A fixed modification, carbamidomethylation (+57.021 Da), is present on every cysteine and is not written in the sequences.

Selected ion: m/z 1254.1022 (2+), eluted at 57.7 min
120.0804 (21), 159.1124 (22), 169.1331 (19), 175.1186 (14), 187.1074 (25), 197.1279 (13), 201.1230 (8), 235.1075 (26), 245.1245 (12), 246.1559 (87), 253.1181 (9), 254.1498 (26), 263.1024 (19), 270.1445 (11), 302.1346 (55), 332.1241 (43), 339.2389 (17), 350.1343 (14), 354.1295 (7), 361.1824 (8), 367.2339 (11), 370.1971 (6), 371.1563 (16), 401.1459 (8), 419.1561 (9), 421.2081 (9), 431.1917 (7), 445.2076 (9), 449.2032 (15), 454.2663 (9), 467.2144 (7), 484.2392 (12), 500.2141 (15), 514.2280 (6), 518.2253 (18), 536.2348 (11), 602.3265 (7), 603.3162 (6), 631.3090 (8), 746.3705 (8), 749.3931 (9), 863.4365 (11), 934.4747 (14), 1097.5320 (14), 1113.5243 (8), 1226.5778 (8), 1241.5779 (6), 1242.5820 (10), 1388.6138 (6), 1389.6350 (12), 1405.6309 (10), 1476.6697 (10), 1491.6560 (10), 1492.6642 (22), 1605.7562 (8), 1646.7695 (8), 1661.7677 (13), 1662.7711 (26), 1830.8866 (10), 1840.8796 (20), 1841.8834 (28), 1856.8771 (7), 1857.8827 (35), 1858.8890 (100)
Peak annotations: no assignments
Assignment: no peptide assigned
Neutral mass: 2506.190 Da

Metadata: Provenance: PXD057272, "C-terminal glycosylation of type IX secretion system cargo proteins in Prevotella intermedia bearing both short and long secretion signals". Origin (species): Prevotella intermedia ATCC 25611 = DSM 20706. The protein sample was treated with trypsin for digestion. Acquired on Orbitrap Fusion Lumos.